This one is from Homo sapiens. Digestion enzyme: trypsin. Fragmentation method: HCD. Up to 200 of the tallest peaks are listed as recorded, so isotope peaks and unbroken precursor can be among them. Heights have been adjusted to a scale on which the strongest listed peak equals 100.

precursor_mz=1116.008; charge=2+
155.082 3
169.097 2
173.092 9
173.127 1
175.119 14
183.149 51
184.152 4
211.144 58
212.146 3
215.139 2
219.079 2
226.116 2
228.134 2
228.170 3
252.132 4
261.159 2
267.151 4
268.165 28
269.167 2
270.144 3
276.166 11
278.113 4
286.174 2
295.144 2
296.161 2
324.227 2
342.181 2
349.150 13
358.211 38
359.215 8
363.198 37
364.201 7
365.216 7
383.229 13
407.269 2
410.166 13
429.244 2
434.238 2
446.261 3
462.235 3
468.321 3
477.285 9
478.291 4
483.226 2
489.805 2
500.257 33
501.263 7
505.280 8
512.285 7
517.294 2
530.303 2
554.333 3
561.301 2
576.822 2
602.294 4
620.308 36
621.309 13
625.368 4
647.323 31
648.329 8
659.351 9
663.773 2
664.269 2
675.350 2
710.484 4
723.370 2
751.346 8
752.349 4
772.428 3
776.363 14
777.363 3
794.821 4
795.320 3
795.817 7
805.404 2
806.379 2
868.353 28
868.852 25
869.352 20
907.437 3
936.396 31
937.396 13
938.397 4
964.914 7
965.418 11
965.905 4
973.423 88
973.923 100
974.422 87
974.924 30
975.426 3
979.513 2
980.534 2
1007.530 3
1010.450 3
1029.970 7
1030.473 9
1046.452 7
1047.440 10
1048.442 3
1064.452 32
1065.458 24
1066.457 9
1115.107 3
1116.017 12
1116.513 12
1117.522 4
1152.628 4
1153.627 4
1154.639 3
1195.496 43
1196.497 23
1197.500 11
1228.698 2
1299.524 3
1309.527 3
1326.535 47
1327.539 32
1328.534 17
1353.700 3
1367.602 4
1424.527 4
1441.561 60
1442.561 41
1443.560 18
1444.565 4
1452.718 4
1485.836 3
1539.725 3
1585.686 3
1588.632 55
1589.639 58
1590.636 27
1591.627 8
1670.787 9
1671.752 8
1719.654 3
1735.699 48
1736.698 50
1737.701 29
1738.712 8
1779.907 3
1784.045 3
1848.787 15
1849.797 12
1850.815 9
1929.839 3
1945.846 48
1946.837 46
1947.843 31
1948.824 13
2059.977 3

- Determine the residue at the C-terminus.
  Residue: arginine (R).

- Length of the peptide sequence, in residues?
  The peptide is 18 residues long.

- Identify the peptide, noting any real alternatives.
  ATIPIFFDMMQC(cam)EFHSTR
Assignment confidence: very strong

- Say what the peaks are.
  b2-H2O+ (155.082); b2+ (173.092); y1+ (175.119); int IP-CO (183.149); int IP-CO 13C (184.152); int IP (211.144); int IP 13C (212.146); int TI (215.139); int IF (261.159); int FF-CO (267.151); b3-H2O+ (268.165); b3-H2O+ 13C (269.167); y2+ (276.166); b3+ (286.174); int FF (295.144); int IPI (324.227); int PIF (358.211); int PIF 13C (359.215); y3+ (363.198); y3+ 13C (364.201); b4-H2O+ (365.216); b4+ (383.229); y4-NH3+ (483.226); y4+ (500.257); y4+ 13C (501.263); int PIFF (505.280); int PIFFD (620.308); int PIFFD 13C (621.309); b6-H2O+ (625.368); y5+ (647.323); y5+ 13C (648.329); y10++ (663.773); y10++ 13C (664.269); int PIFFDM (751.346); int PIFFDM 13C (752.349); y6+ (776.363); y6+ 13C (777.363); y12++ (794.821); y12++ 13C (795.320); y13++ (868.353); y13++ 13C (868.852); y13++ 13C2 (869.352); y7+ (936.396); y7+ 13C (937.396); y7+ 13C2 (938.397); y15-NH3++ (964.914); y15-NH3++ 13C (965.418); y15++ (973.423); y15++ 13C (973.923); y15++ 13C2 (974.422); y15++ 13C3 (974.924); y16++ (1029.970); y16++ 13C (1030.473); y8-H2O+ (1046.452); y8-NH3+ (1047.440); y8-NH3+ 13C (1048.442); y8+ (1064.452); y8+ 13C (1065.458); y8+ 13C2 (1066.457); y9+ (1195.496); y9+ 13C (1196.497); y9+ 13C2 (1197.500); y10+ (1326.535); y10+ 13C (1327.539); y10+ 13C2 (1328.534); y11-NH3+ (1424.527); y11+ (1441.561); y11+ 13C (1442.561); y11+ 13C2 (1443.560); y11+ 13C3 (1444.565); y12+ (1588.632); y12+ 13C (1589.639); y12+ 13C2 (1590.636); y12+ 13C3 (1591.627); y13+ (1735.699); y13+ 13C (1736.698); y13+ 13C2 (1737.701); y13+ 13C3 (1738.712); y14+ (1848.787); y14+ 13C (1849.797); y14+ 13C2 (1850.815); y15+ (1945.846); y15+ 13C (1946.837); y15+ 13C2 (1947.843)

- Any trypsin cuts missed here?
  Missed cleavages: none.

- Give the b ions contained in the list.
  b2, b3 and b4.

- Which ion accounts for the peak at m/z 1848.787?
  m/z 1848.787 is labelled y14+, which refers to the last 14 residues (IFFDMMQCEFHSTR), charge 1+.

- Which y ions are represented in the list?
  y1, y2, y3, y4, y5, y6, y7, y8, y9, y10, y11, y12, y13, y14, y15 and y16.